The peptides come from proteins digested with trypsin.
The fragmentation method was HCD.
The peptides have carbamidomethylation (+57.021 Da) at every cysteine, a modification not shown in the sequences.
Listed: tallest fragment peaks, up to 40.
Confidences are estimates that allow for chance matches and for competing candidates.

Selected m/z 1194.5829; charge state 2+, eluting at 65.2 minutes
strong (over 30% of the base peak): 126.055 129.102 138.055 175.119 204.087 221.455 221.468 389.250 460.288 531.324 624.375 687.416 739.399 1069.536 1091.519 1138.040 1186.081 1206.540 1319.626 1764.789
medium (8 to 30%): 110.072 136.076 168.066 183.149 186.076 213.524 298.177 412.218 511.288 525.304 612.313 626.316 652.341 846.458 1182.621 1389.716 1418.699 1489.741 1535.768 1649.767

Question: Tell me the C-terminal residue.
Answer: Lysine (K)

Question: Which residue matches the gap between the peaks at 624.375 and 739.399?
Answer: The difference is 115.024, which corresponds to aspartate (D), residue mass 115.027.

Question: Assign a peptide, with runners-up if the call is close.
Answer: IPSLNVDCAVLDCEDGVAANKK, 0.99

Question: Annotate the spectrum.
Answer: 687.416: y7, 1319.626: y12, 1091.519: y10, 739.399: b7, 1138.040: y21++, 1069.536: b10, 1206.540: y11, 129.102: y1-H2O, 531.324: y5, 460.288: y4, 624.375: b6, 1764.789: y16, 389.250: y3, 525.304: b5, 298.177: b3, 183.149: a2, 1418.699: y13, 511.288: internal PSLNV, 1489.741: y14, 1649.767: y15, 626.316: internal PSLNVD, 412.218: internal PSLN, 1182.621: b11

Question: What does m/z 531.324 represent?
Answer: m/z 531.324, ion y5, the last 5 residues (AANKK), charge 1+.

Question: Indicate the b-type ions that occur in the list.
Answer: b3, b5, b6, b7, b10 and b11.